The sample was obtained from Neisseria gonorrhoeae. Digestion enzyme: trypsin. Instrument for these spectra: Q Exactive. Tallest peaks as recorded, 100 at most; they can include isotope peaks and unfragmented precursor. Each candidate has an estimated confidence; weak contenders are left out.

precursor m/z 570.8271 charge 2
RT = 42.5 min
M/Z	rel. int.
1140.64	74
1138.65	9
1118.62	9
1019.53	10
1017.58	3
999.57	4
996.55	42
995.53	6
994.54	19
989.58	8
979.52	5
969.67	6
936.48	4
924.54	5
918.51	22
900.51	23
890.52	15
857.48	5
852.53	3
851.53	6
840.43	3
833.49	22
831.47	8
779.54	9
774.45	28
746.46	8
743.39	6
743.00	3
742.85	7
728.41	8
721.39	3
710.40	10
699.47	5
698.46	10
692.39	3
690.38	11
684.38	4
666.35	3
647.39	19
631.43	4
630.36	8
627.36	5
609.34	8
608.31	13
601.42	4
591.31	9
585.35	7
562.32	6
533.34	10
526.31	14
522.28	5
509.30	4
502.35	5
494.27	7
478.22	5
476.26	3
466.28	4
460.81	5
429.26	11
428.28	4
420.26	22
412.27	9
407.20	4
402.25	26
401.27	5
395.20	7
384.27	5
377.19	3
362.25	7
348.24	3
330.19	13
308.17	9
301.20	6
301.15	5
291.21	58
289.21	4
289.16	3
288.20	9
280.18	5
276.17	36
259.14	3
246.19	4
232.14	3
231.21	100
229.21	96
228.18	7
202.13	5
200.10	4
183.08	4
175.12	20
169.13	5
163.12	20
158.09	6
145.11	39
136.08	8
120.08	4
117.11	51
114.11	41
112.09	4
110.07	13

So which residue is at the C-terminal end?
Lysine, symbol K.

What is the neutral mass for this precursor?
1139.640 Da, calculated as (m/z − 1.00728) × 2.

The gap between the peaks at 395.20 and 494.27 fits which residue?
gap=99.07; residue=valine (V); residue mass=99.07

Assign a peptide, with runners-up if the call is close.
(itraq4)-YSVNIEK(itraq4) [secure]

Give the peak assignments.
y1 (291.21); y2 (420.26); y3 (533.34); y4 (647.39); y5 (746.46); y6 (833.49); b1 (308.17); b2 (395.20); b3 (494.27); b4 (608.31); b5 (721.39); y2-H2O (402.25); y4-NH3 (630.36); b2-H2O (377.19); b3-H2O (476.26); a1 (280.18); a3 (466.28); parent-NH3++ (562.32); parent (1140.64); internal SVN (301.15); Imm-Y (136.08); cleaved tag (145.11); reporter (114.11); reporter (117.11)

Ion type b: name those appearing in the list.
b1, b2, b3, b4 and b5.

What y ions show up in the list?
y1, y2, y3, y4, y5 and y6.

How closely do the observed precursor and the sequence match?
Taking 570.8288 as the calculated m/z, the error equals -2.9 ppm.